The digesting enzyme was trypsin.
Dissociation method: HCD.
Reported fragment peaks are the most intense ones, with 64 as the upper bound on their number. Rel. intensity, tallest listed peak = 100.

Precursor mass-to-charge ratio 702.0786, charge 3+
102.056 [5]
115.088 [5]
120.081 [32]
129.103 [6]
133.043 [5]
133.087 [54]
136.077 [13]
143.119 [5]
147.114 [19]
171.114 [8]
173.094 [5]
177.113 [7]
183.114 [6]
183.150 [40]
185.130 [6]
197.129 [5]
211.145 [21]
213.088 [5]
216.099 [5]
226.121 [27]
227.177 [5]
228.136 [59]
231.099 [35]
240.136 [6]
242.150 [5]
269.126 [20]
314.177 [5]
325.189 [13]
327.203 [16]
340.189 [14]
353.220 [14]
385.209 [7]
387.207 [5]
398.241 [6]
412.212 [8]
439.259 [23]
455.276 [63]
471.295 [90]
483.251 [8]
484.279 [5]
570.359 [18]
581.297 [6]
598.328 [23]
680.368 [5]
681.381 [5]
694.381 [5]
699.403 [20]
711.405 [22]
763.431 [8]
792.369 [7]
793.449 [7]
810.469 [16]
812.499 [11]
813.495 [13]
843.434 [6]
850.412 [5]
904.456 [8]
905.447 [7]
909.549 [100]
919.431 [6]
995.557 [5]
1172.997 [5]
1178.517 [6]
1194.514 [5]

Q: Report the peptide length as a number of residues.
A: 20 residues long.

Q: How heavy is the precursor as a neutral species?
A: Neutral mass = 3 × (m/z − 1.00728) = 2103.214 Da.

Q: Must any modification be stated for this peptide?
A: Nope.

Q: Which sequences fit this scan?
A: LNVAAELVQGTVPLEVPQVK
Probability: 0.99
Alternative assignments: n/a

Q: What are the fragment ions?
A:
y1 +K: 147.114
y4 +PQV: 471.295
y5 +V: 570.359
y6 +E: 699.403
y7 +L: 812.499
y8 +P: 909.549
y8++: 455.276
b2 +LN: 228.136
b3 +V: 327.203
b4 +A: 398.241
b6 +AE: 598.328
b7 +L: 711.405
b8 +V: 810.469
b10 +QG: 995.557
y1-H2O: 129.103
b6-NH3: 581.297
b7-NH3: 694.381
b8-NH3: 793.449
internal VA-CO: 143.119
internal VA: 171.114
internal PL-CO: 183.150
internal VP: 197.129
internal PL: 211.145
internal PQ: 226.121
internal VAA: 242.150
internal VPQ: 325.189
internal PLE: 340.189
internal AAEL: 385.209
internal VPLE: 439.259
imm(E): 102.056

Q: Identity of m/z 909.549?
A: At m/z 909.549: y8, corresponding to the last 8 residues (PLEVPQVK), charge 1+.

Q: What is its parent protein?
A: Cell death regulator Aven (AVEN, Q9NQS1), residues 196 to 215.